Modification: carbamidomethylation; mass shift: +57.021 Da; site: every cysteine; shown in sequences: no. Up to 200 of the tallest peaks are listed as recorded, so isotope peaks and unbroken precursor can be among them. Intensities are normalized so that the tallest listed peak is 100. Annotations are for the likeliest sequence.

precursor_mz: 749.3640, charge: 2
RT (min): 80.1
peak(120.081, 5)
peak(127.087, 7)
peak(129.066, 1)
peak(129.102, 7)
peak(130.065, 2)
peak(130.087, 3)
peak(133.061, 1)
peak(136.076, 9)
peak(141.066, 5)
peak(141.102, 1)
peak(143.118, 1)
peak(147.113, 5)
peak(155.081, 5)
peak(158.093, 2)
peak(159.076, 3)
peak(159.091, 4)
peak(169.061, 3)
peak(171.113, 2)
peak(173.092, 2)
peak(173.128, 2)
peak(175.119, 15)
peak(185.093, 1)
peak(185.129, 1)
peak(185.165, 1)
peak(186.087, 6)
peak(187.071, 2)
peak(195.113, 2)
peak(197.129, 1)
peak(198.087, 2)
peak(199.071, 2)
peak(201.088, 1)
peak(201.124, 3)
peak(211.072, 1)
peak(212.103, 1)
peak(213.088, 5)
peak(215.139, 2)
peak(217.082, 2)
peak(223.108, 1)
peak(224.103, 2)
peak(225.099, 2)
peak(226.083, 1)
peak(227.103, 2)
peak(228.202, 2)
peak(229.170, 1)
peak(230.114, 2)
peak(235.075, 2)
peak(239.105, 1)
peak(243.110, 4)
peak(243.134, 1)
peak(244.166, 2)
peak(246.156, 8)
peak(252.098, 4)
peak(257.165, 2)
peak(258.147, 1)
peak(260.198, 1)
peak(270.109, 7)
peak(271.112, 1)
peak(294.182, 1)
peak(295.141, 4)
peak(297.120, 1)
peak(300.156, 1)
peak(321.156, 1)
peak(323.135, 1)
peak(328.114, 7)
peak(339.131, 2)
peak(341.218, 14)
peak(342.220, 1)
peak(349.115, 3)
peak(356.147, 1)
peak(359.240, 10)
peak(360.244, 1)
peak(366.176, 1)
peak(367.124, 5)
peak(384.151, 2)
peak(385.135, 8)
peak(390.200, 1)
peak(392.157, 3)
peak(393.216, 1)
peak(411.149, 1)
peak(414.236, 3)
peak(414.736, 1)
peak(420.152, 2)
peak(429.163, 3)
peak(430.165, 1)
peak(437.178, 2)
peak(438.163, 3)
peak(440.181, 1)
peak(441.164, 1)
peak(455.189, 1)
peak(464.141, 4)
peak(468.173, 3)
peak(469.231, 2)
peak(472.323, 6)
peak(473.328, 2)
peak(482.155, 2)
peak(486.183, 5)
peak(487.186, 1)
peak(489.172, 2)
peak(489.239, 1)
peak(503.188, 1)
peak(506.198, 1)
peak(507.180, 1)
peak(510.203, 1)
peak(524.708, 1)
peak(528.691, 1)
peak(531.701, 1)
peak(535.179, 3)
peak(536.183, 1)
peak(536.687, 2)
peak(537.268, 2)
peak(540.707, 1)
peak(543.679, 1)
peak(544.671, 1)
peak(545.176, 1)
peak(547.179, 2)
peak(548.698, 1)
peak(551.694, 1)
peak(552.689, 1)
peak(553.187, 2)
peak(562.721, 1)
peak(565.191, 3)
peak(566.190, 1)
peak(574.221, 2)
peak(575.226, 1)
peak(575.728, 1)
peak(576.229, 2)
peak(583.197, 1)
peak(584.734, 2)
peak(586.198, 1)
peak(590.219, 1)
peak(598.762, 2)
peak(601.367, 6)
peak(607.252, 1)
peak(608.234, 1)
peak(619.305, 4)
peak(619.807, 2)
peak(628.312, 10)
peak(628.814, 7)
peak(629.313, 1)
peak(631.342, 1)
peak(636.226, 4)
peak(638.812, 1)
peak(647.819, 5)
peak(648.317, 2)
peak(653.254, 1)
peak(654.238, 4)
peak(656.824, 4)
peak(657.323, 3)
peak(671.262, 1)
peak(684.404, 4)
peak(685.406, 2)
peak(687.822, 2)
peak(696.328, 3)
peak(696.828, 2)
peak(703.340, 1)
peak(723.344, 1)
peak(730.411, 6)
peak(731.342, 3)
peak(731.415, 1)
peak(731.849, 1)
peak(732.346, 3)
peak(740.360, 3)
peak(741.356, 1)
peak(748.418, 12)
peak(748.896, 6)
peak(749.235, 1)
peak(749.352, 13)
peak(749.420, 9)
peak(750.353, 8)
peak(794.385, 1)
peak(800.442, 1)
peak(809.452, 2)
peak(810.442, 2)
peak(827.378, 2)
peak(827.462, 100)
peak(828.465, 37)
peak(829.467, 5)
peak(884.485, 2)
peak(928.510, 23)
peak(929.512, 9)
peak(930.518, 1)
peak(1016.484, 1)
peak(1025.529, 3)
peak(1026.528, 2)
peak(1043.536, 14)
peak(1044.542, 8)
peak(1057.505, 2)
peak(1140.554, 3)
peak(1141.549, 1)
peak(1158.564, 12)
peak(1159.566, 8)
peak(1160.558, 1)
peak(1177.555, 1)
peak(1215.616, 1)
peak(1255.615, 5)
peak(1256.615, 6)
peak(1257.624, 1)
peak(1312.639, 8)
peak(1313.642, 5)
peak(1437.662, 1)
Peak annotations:
ion	m/z
y(1)	175.119
y(2)	246.156
y(3)	359.240
y(4)	472.323
y(5)	601.367
y(6)	730.411
y(7)	827.462
y(7) 2+	414.236
y(8)	928.510
y(9)	1043.536
y(10)	1158.564
y(11)	1255.615
y(11) 2+	628.312
y(12)	1312.639
y(12) 2+	656.824
b(2)	186.087
b(3)	243.110
b(5)	455.189
b(7)	671.262
y(7)-H2O	809.452
y(7)-NH3	810.442
y(9)-H2O	1025.529
y(10)-H2O	1140.554
y(11)-H2O 2+	619.305
y(12)-H2O 2+	647.819
b(2)-NH3	169.061
b(3)-H2O	225.099
b(3)-NH3	226.083
b(4)-NH3	323.135
b(5)-H2O	437.178
b(5)-NH3	438.163
b(6)-NH3	553.187
b(7)-H2O	653.254
b(7)-NH3	654.238
a(2)	158.093
prec-H2O 2+	740.360
internal GP-CO	127.087
internal GP	155.081
internal PD-CO	185.093
internal LA	185.129
internal DT-H2O	199.071
internal PD	213.088
internal EI-CO	215.139
internal DT	217.082
internal PE	227.103
internal EI	243.134
internal GPD	270.109
internal PDD	328.114
internal PEE	356.147
internal NGPD	384.151
internal GPDD	385.135
internal PDDT	429.163
internal PEEI	469.231
internal GPD 13C	271.112
y(3) 13C	360.244
y(7) 2+ 13C	414.736
internal PDDT 13C	430.165
y(4) 13C	473.328
y(11)-H2O 2+ 13C	619.807
y(11) 2+ 13C	628.814
y(11) 2+ 13C2	629.313
y(12)-H2O 2+ 13C	648.317
y(12) 2+ 13C	657.323
y(6) 13C	731.415
y(7) 13C	828.465
y(7) 13C2	829.467
y(8) 13C	929.512
y(8) 13C2	930.518
y(9)-H2O 13C	1026.528
y(9) 13C	1044.542
y(10)-H2O 13C	1141.549
y(10) 13C	1159.566
y(11) 13C	1256.615
y(11) 13C2	1257.624
y(12) 13C	1313.642
Candidate sequences:
- ANGPDDTPEEILAR (prob. 0.99)
PTMs: none
Molecular formula: C62H100N18O25
Calculated monoisotopic mass: 1496.7107 Da
Error: +1.8 ppm
Matched intensity: 60%
Bond coverage: 12 of 13
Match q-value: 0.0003
Neutral mass: 1496.713 Da

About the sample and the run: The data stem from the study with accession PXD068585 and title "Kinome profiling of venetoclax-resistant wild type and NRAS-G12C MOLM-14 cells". This one is from Homo sapiens. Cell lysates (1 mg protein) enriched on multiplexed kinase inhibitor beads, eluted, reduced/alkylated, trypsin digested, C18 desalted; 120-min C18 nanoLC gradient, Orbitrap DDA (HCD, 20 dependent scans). Peptides were produced with trypsin as the protease. Acquisition details: instrument Q Exactive HF, fragmentation HCD.